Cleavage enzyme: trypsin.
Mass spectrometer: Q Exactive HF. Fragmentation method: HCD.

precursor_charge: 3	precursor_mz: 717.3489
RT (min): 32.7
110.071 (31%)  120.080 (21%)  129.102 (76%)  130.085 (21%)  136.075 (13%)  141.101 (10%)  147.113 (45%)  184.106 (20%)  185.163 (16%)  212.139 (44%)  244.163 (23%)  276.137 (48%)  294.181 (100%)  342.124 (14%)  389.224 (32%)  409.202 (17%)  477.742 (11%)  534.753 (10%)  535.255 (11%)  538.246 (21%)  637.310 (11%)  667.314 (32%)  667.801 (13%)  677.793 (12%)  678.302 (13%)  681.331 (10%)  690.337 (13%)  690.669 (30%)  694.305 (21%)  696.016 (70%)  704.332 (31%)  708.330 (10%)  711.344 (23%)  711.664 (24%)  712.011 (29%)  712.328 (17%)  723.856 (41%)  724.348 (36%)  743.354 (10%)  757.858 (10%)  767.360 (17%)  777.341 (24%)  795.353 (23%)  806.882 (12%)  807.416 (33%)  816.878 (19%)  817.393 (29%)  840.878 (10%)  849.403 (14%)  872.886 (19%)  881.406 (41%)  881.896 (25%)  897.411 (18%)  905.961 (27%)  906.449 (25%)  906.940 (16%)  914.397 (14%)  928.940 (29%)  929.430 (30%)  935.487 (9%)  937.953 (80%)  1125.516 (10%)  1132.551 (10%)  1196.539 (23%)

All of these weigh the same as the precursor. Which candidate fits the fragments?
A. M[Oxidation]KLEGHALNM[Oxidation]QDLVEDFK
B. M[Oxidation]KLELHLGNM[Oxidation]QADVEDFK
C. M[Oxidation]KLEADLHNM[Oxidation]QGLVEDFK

C
Matched b and y ions per candidate: 12 for A, 12 for B and 20 for C.

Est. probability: 99%
Peak assignments: {"110.071": "imm H", "120.080": "imm F", "129.102": "y1-H2O", "130.085": "y1-NH3", "147.113": "y1", "212.139": "b2-CH4SO", "276.137": "b2", "294.181": "y2", "389.224": "b3", "409.202": "y3", "477.742": "b8²⁺", "534.753": "b9²⁺", "535.255": "b9²⁺ iso1", "538.246": "y4", "637.310": "y5", "667.314": "y11²⁺", "696.016": "precursor-CH4SO³⁺", "704.332": "b6", "711.344": "precursor-H2O³⁺", "711.664": "precursor-NH3³⁺", "723.856": "y12²⁺", "806.882": "b14²⁺", "807.416": "y7", "816.878": "y14²⁺", "872.886": "y15-NH3²⁺", "881.406": "y15²⁺", "928.940": "b16²⁺", "929.430": "y16-NH3²⁺", "935.487": "y8", "937.953": "y16²⁺", "1196.539": "y10"}